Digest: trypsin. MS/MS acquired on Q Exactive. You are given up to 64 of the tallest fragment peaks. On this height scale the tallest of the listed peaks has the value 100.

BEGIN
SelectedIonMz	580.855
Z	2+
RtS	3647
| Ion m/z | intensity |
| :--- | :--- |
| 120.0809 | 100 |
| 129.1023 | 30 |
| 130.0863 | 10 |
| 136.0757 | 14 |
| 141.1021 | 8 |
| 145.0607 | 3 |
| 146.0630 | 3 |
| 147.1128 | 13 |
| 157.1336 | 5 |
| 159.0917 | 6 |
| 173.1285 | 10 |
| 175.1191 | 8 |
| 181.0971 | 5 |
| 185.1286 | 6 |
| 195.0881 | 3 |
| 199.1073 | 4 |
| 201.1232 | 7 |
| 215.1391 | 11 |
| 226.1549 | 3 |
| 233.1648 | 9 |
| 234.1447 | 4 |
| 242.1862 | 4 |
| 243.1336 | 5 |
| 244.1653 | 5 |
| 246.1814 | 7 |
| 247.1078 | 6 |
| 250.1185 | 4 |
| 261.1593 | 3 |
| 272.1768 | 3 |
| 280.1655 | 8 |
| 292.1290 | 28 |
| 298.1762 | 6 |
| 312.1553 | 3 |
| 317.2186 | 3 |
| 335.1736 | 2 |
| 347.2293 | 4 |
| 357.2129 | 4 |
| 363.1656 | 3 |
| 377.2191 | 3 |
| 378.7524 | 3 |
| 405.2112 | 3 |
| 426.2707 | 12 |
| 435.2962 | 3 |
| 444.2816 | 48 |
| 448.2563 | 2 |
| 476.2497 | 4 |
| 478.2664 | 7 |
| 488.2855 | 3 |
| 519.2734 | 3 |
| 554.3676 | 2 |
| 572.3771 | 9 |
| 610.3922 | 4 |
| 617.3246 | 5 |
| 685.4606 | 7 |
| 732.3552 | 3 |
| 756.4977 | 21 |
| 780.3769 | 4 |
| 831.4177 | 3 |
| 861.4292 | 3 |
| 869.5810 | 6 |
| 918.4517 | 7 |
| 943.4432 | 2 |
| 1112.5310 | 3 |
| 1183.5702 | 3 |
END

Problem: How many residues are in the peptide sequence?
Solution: Residues: 11.

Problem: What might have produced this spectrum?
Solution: SGFIALKPTVK
Match confidence: secure

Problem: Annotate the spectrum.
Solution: 120.0809 is imm(F); 129.1023 is y1-H2O; 130.0863 is y1-NH3; 145.0607 is b2; 147.1128 is y1; 157.1336 is internal-IA-CO; 173.1285 is internal-TV-CO; 181.0971 is internal-PT-H2O; 185.1286 is internal-IA; 199.1073 is internal-PT; 201.1232 is internal-TV; 226.1549 is internal-KP; 233.1648 is internal-FI-CO; 242.1862 is internal-LK; 246.1814 is y2; 261.1593 is internal-FI; 280.1655 is internal-PTV-H2O; 292.1290 is b3; 298.1762 is internal-PTV; 347.2293 is y3; 377.2191 is a4; 378.7524 is y7 2+; 405.2112 is b4; 426.2707 is y4-H2O; 435.2962 is y8 2+; 444.2816 is y4; 448.2563 is a5; 476.2497 is b5; 554.3676 is y5-H2O; 572.3771 is y5; 685.4606 is y6; 756.4977 is y7; 869.5810 is y8

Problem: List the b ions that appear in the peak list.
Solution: b2, b3, b4 and b5.